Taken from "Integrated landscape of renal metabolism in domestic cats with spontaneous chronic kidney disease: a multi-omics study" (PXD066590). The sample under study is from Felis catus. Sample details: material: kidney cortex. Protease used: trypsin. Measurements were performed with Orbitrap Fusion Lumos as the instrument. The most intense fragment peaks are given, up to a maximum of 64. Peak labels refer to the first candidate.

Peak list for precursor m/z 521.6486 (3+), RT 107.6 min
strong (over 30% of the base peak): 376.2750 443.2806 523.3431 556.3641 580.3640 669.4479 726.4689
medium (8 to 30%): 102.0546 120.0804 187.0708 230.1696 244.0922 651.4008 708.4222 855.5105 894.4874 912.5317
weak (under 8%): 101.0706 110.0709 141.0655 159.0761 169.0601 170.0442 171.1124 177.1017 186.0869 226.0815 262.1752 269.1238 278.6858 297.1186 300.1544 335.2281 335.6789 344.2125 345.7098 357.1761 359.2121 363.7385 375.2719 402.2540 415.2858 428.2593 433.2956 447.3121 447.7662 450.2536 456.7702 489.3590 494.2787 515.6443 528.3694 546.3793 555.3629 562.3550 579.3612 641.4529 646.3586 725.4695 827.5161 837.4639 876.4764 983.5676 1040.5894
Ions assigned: 376.2750: y(1), 523.3431: y(2), 262.1752: y(2)++, 580.3640: y(3), 651.4008: y(4), 708.4222: y(5), 837.4639: y(6), 894.4874: y(7), 344.2125: b(1), 443.2806: b(2), 556.3641: b(3), 669.4479: b(4), 726.4689: b(5), 855.5105: b(6), 912.5317: b(7), 983.5676: b(8), 1040.5894: b(9), 562.3550: y(3)-H2O, 876.4764: y(7)-H2O, 415.2858: a(2), 528.3694: a(3), 641.4529: a(4), 827.5161: a(6), 515.6443: parent-H2O+++, 159.0761: internal-GE-CO, 169.0601: internal-GE-H2O, 171.1124: internal-IG, 186.0869: internal-GAG, 187.0708: internal-GE, 226.0815: internal-GEG-H2O, 244.0922: internal-GEG, 300.1544: internal-IGE, 357.1761: internal-IGEG, 102.0546: imm. E, 120.0804: imm. F, 230.1696: whole tag
Peptide: [TMT6plex]-NVLIGEGAGFK[TMT6plex], probability 99%
Elemental formula: C66[13C]8H121N15[15N]2O19; Theoretical neutral mass: 1561.9234 Da; Error: +0.4 ppm; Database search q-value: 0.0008; Taxon: Felis catus